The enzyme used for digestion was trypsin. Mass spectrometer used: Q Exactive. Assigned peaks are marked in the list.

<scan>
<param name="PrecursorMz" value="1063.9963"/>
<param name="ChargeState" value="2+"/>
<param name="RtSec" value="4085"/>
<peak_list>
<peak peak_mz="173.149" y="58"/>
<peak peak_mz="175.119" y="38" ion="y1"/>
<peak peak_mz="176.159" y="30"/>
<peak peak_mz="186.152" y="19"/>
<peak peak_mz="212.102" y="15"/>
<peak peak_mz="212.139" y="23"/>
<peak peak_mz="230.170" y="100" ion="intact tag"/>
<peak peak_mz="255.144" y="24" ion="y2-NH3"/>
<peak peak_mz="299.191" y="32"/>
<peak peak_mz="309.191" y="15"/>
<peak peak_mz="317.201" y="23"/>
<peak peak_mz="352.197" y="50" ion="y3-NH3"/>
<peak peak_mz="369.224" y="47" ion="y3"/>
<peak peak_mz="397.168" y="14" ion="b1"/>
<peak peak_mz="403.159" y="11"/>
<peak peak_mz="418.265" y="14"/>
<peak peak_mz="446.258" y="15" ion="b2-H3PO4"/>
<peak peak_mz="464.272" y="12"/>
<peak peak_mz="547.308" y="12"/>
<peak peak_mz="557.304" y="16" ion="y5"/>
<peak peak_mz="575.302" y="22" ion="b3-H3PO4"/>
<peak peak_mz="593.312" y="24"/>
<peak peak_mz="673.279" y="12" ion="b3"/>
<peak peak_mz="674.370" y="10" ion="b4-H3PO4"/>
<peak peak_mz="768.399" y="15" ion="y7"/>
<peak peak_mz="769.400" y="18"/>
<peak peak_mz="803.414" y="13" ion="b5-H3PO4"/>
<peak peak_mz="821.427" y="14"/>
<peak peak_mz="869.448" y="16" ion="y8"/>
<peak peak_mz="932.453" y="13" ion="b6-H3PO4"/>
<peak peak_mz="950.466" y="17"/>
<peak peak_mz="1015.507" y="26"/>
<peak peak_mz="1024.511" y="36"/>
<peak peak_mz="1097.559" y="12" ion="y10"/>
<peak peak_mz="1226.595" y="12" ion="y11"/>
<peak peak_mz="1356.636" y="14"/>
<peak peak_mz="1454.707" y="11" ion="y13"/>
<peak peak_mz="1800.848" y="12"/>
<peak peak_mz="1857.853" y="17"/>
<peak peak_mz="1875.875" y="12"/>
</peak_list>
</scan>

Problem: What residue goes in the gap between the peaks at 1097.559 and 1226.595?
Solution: The match is glutamate (E): gap 129.036, residue mass 129.043.

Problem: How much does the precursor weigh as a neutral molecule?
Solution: With 1.00728 as the proton mass, (m/z − 1.00728) × 2 = 2125.978 Da.

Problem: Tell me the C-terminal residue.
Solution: Arginine, i.e. R.

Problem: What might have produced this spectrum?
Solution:
* [TMT6plex]-S[Phospho]FEVEEVETPNSTPPR 99%

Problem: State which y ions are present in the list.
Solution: y1, y3, y5, y7, y8, y10, y11 and y13.

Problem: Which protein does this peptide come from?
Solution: Septin-9 (SEPTIN9, Q9UHD8), residues 30 to 45.

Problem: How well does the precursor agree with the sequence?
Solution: The expected m/z is 1063.9959, making the error +0.4 ppm.